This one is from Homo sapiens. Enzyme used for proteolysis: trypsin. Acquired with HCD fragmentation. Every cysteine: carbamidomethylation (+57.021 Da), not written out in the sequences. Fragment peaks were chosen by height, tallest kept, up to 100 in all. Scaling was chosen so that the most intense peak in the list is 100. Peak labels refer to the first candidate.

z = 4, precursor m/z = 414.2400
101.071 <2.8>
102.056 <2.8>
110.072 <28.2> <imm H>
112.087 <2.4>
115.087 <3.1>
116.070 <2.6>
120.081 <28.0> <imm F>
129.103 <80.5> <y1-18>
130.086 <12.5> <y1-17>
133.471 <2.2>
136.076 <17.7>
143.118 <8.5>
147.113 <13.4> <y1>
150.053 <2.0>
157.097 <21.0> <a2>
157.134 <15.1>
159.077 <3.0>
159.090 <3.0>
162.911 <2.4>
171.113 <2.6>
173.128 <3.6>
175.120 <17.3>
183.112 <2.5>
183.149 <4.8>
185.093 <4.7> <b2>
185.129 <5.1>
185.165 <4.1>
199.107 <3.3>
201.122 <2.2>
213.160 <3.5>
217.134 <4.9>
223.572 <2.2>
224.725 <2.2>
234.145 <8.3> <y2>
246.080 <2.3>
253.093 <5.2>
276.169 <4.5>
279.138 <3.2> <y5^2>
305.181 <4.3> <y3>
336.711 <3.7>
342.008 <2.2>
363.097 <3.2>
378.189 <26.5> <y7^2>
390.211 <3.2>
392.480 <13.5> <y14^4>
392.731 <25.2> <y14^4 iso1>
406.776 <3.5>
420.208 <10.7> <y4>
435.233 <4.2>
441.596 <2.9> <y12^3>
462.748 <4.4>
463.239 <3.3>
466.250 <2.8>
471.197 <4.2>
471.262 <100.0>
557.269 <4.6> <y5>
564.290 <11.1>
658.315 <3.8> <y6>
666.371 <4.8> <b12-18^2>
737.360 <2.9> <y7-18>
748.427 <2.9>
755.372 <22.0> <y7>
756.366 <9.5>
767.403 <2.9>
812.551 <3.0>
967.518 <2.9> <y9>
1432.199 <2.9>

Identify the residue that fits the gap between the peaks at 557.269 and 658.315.
A residue mass of 101.048, that of threonine (T), matches the observed gap of 101.046.

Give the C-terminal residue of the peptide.
It is lysine (K).

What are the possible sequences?
SPFKVKVLPTHDASK
Assignment confidence: 99%